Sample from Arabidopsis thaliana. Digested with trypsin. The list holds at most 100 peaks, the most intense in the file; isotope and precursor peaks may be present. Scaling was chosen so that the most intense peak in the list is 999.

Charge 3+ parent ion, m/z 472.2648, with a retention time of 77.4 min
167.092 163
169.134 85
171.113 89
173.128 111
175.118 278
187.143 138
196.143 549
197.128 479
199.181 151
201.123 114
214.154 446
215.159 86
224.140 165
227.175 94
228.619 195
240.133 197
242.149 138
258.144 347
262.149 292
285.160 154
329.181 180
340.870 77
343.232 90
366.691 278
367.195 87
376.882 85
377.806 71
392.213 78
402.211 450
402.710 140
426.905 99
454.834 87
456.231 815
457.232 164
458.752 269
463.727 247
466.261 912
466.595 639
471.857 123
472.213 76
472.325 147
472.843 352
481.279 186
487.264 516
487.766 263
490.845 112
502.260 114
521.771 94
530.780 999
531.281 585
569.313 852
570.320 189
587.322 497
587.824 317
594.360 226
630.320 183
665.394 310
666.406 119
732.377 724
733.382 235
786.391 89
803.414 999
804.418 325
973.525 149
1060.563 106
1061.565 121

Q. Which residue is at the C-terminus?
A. It is arginine (R).

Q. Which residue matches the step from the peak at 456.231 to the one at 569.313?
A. Difference 113.082, in line with leucine or isoleucine (L/I) (residue mass 113.084).

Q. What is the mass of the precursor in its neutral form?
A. Applying (m/z − 1.00728) × 3 yields 1413.773 Da.

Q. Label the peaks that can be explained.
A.
  175.118 y1
  262.149 y2
  456.231 y3
  228.619 y3++
  569.313 y4
  285.160 y4++
  732.377 y5
  366.691 y5++
  803.414 y6
  402.211 y6++
  458.752 y7++
  973.525 y8
  487.264 y8++
  530.780 y9++
  587.322 y10++
  242.149 b2
  786.391 y6-NH3
  521.771 y9-H2O++
  224.140 b2-H2O
  481.279 b5-H2O
  594.360 b6-H2O
  665.394 b7-H2O
  214.154 a2
  466.261 precursor-H2O+++
  171.113 internal-GL
  173.128 internal-LS-CO
  199.181 internal-IL-CO
  201.123 internal-LS
  227.175 internal-IL
  240.133 internal-LSG-H2O
  258.144 internal-LSG
  329.181 internal-SGLA
  215.159 a2 M+1
  367.195 y5++ M+1
  402.710 y6++ M+1
  457.232 y3 M+1
  466.595 precursor-H2O+++ M+1
  487.766 y8++ M+1
  531.281 y9++ M+1
  570.320 y4 M+1
  587.824 y10++ M+1
  733.382 y5 M+1
  804.418 y6 M+1

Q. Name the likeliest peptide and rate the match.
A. QILSGLAYLH(+57.02)SR
Chance of being right: 0.90

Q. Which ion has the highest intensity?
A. The peak at m/z 530.780 is assigned to y9++, which represents the last 9 residues (SGLAYLHSR), charge 2+.

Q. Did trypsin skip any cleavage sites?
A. There are none.

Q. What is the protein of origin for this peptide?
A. Mitogen-activated protein kinase kinase 4 (MKK4, O80397), residues 179 to 190.